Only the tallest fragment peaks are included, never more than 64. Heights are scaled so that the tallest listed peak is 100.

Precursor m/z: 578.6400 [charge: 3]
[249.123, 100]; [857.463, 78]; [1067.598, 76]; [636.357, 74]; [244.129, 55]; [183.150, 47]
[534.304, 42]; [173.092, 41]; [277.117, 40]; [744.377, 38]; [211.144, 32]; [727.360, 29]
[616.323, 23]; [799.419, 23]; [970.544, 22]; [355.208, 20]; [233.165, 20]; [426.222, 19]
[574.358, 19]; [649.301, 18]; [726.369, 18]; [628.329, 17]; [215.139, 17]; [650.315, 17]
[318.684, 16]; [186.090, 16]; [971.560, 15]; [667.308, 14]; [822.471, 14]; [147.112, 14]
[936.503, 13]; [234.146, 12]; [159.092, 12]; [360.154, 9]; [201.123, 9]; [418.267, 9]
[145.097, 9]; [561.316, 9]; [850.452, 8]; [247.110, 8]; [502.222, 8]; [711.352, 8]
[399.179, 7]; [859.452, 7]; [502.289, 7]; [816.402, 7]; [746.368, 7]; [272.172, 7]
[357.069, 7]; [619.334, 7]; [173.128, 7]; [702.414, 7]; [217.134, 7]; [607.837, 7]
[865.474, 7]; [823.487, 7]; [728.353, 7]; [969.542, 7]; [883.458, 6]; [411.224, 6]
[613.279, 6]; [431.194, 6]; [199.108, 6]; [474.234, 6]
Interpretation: FETAAFPIIQNFHAK, 99%
Modified residues: none
Formula: C83H120N20O21
Monoisotopic mass: 1732.8937 Da
Error: +2.6 ppm
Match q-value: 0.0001
Species: Bdellovibrio bacteriovorus
Precursor neutral mass: 1732.898 Da
Residues the ladder does not order: F1-E2, T3-A5, N11-F12, H13-A14
Interpreted peaks:
y1: 147.112
y3: 355.208
y5: 616.323
y6: 744.377
y7: 857.463
y8: 970.544
y9: 1067.598
y9++: 534.304
y10++: 607.837
b2: 277.117
b6: 667.308
y2-NH3: 201.123
b3-H2O: 360.154
b4-H2O: 431.194
b6-H2O: 649.301
a2: 249.123
internal TA-CO: 145.097
internal TA: 173.092
internal TAA: 244.129
internal NFH: 399.179
Probably co-isolated: LPLAEIQGLYPIHNR, charge 3, m/z 578.66; its peaks: b2 211.144, y3 426.222, y5 636.357, y6 799.419, b8 822.471

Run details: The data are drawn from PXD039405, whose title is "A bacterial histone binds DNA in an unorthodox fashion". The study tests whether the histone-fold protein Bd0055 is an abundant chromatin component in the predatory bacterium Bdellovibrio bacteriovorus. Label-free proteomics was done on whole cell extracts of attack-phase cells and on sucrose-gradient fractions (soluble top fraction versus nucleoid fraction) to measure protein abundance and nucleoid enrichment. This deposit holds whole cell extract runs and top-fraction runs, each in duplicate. Sample details: organism: Bdellovibrio bacteriovorus; material: cells; extract: whole cell extract; method: Q Exactive, HCD, 120 min gradient. The sample was digested using trypsin. Fragmentation method: HCD.